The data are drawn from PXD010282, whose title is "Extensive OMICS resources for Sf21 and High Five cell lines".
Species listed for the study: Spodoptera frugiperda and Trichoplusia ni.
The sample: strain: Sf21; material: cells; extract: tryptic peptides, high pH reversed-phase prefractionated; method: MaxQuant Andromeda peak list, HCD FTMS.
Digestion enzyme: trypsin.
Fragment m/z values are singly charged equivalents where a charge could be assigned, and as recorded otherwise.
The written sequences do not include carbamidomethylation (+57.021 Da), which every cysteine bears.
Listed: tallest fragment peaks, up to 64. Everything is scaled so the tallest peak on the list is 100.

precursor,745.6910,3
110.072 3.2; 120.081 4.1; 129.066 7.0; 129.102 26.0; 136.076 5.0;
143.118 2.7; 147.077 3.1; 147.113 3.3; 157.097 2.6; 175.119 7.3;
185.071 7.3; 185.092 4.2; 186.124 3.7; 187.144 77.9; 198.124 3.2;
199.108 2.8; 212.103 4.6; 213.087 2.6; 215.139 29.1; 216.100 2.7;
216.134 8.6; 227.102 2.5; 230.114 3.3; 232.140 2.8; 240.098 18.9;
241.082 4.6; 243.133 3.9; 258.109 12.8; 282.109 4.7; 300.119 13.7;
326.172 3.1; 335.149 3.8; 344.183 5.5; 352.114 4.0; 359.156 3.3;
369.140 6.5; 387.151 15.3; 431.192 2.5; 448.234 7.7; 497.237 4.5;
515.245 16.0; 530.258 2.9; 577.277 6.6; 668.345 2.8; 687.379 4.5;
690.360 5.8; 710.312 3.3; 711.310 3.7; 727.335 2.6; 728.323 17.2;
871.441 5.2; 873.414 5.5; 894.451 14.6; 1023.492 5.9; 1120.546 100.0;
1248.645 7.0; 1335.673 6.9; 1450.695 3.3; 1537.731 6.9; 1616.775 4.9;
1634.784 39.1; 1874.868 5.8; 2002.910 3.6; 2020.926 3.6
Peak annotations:
| m/z | ion |
|---|---|
| 175.119 | y1+ +R |
| 335.149 | y2+ +C |
| 448.234 | y3+ +I |
| 577.277 | y4+ +E |
| 690.360 | y5+ +L |
| 894.451 | y7+ +GF |
| 1023.492 | y8+ +E |
| 1120.546 | y9+ +P |
| 1248.645 | y10+ +K |
| 1335.673 | y11+ +S |
| 668.345 | y11++ |
| 1450.695 | y12+ +D |
| 1537.731 | y13+ +S |
| 1634.784 | y14+ +P |
| 2020.926 | y17+ +EQE |
| 215.139 | b2+ +TL |
| 344.183 | b3+ +E |
| 1616.775 | y14-H2O+ |
| 873.414 | y15-H2O++ |
| 1874.868 | y16-NH3+ |
| 2002.910 | y17-H2O+ |
| 326.172 | b3-H2O+ |
| 187.144 | a2+ |
| 157.097 | int. PS-CO |
| 185.092 | int. PS |
| 198.124 | int. SK-H2O |
| 199.108 | int. EP-CO |
| 216.134 | int. SK |
| 227.102 | int. EP |
| 230.114 | int. EQ-CO |
| 240.098 | int. EQ-H2O |
| 243.133 | int. LE |
| 258.109 | int. EQ |
| 282.109 | int. PSD-H2O |
| 300.119 | int. PSD |
| 369.140 | int. EQE-H2O |
| 387.151 | int. EQE |
| 431.192 | int. PEGF |
| 515.245 | int. PSDSK |
| 120.081 | Imm-F |
Rank 1: TLEQEPSDSKPEGFLEICR - very strong
Mods: only the fixed ones
Chemical formula: C95H151N25O35S
Calculated mass: 2234.0525 Da
Share of listed intensity explained: 79%
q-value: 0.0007
Measured neutral mass: 2234.051 Da
Stretches of unproven order: T1-L2, Q4-E5, G13-F14